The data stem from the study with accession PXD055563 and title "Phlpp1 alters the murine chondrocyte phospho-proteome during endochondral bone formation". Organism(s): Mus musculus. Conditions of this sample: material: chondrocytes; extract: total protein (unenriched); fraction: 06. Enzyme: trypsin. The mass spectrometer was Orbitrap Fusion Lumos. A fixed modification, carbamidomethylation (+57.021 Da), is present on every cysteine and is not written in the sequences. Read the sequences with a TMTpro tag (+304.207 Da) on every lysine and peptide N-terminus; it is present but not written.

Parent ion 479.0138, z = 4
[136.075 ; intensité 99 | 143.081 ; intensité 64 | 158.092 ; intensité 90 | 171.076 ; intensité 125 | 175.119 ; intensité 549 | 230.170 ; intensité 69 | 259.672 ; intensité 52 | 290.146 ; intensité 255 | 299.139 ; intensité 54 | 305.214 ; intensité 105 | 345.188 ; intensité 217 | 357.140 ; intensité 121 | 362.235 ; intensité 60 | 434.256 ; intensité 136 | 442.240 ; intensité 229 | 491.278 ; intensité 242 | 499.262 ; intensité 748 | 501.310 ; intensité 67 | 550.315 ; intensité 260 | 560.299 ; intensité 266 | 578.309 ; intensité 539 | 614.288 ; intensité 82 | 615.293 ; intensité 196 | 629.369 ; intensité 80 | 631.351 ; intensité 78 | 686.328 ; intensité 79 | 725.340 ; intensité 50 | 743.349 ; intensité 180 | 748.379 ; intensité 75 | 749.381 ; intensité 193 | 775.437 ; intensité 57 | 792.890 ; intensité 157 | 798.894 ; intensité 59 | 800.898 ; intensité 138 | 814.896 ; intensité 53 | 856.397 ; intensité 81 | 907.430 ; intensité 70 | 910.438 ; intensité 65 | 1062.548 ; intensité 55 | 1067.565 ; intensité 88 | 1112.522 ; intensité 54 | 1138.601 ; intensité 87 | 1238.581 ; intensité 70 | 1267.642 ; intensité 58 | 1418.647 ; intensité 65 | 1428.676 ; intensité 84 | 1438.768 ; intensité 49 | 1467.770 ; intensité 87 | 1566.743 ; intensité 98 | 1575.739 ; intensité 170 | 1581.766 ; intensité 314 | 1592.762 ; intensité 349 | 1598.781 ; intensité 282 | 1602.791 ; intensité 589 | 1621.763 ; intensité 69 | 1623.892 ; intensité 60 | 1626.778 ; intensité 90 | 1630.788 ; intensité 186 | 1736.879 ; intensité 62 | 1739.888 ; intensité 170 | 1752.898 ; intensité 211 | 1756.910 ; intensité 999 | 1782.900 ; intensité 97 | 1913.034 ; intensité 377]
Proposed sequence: GRQEASEKEDR
Reliability: 90%
Runners-up: -
Mods: only the fixed ones
Elemental formula: C66[13C]14H135N21[15N]4O28
Calculated mass: 1912.0259 Da
Mass error: +0.1 ppm
Intensity explained: 19%
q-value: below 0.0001
Protein match: Leucine-rich repeat-containing protein 47 (Lrrc47, Q505F5)
Position in protein: 271-281
Protein's organism: Mus musculus
Neutral mass: 1912.026 Da
Residues whose order the peaks leave open: S6-E7, K8-E9
Fragment annotation: 158.09 y1-NH3, 175.12 y1, 259.67 b2++, 290.15 y2, 305.21 whole tag, 362.24 b1, 501.31 b2-NH3, 629.37 b3-NH3, 775.44 b4, 1062.55 b7, 1067.57 y6, 1138.60 y7, 1267.64 y8, 1623.89 b9, 1913.03 precursor